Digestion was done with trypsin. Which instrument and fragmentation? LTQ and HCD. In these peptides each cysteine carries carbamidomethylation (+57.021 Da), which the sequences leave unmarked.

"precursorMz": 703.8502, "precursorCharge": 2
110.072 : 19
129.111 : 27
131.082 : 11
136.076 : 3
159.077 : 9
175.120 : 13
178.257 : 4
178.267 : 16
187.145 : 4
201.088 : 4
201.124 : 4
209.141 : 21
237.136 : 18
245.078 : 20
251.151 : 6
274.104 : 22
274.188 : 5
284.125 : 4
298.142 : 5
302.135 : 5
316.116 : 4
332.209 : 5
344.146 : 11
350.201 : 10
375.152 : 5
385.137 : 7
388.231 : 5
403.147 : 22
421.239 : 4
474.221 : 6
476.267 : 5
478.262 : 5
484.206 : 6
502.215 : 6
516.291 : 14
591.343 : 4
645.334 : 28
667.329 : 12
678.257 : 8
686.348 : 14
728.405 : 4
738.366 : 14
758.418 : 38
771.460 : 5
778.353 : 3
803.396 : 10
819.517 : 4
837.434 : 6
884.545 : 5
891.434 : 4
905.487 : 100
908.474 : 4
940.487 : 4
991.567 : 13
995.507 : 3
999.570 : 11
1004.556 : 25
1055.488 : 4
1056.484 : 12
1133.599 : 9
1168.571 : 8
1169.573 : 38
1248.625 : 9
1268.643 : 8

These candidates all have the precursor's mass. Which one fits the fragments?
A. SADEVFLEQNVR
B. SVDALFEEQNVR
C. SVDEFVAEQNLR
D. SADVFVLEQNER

Chosen: A (SADEVFLEQNVR). Per candidate, the matched b and y ions number 14 for A, 6 for B, 2 for C and 5 for D.

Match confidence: firm
Fragment annotation: 175.120 is y1, 274.188 is y2, 388.231 is y3, 516.291 is y4, 645.334 is y5, 758.418 is y6, 905.487 is y7, 1004.556 is y8, 1133.599 is y9, 1248.625 is y10, 159.077 is b2, 274.104 is b3, 403.147 is b4, 502.215 is b5, 385.137 is b4-18, 484.206 is b5-18, 131.082 is a2, 375.152 is a4, 474.221 is a5, 245.078 is int(DE), 316.116 is int(ADE), 344.146 is int(DEV)